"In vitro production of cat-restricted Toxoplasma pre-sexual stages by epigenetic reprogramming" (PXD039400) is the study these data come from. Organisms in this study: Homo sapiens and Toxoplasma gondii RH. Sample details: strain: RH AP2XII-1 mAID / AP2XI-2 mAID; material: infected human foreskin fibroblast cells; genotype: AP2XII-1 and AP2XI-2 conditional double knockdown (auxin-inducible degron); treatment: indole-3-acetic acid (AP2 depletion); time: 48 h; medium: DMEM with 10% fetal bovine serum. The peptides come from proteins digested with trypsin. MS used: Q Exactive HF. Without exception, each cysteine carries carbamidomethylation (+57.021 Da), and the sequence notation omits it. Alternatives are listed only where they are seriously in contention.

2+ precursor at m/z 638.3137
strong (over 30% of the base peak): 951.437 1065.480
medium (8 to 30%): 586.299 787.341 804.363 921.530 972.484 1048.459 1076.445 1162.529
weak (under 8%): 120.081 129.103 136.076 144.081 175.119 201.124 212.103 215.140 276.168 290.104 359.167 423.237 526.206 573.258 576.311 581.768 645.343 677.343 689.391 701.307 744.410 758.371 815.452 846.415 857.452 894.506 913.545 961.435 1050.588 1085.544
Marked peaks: 175.119 [y1 +R]; 276.168 [y2 +T]; 423.237 [y3 +F]; 586.299 [y4 +Y]; 804.363 [y5 +W[+31.9898]]; 951.437 [y6 +F]; 1065.480 [y7 +N]; 1162.529 [y8 +P]; 581.768 [y8^2]; 787.341 [y5-NH3]; 1048.459 [y7-NH3]; 573.258 [y8-NH3^2]; 212.103 [internal PN]; 120.081 [immonium F]; 136.076 [immonium Y]
What it could be:
#1 LPNFW[+31.9898]YFTR | 90%
Modifications: dioxidation on W5
Chemical formula: C63H82N14O15
Monoisotopic mass: 1274.6084 Da
Error: +3.5 ppm
Matched intensity: 69%
Bond coverage: 8 of 8
Observed mass: 1274.613 Da